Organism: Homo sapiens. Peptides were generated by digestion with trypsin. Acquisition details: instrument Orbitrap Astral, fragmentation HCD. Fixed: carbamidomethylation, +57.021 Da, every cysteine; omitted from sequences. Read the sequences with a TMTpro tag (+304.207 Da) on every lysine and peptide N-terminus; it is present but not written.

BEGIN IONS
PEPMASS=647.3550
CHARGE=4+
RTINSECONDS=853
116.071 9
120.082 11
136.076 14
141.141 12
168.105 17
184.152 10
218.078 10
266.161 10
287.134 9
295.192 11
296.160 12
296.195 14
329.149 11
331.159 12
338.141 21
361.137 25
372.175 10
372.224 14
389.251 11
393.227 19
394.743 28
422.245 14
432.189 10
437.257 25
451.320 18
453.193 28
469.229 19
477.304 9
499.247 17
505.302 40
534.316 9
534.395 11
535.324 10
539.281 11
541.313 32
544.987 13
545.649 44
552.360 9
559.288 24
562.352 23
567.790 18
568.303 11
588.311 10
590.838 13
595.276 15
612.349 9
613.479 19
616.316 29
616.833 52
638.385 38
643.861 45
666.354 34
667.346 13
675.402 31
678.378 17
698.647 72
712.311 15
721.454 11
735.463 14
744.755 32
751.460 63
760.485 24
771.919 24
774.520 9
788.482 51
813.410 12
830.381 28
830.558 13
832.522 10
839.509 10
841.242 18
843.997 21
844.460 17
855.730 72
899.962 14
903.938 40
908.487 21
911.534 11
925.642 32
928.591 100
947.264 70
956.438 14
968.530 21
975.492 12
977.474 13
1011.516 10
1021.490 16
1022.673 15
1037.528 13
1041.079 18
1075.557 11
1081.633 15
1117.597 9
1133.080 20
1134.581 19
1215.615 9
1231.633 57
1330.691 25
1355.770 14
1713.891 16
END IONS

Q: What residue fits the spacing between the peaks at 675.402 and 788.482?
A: The gap equals 113.080 and corresponds to leucine or isoleucine (L/I), which has a residue mass of 113.084.

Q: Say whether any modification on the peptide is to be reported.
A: No reportable modification.

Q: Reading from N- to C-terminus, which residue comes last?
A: Residue: arginine (R).

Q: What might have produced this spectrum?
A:
1. AELGIPLEEVPPEEINYLTR (firm, 99%)

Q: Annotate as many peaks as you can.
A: y10 (1231.633), b5 (788.482), b2 (505.302), y5 (666.354), b4 (675.402), y10^2+ (616.316), y11 (1330.691), a5 (760.485), y9-NH3^2+ (559.288), y7 (908.487), internal-PLEE (469.229), y9 (1134.581), y9^2+ (567.790), y15^2+ (899.962), y3-NH3 (372.224), immonium Y (136.076), b10 (1355.770), y8 (1037.528), y3 (389.251), internal-LEE (372.175), a2 (477.304)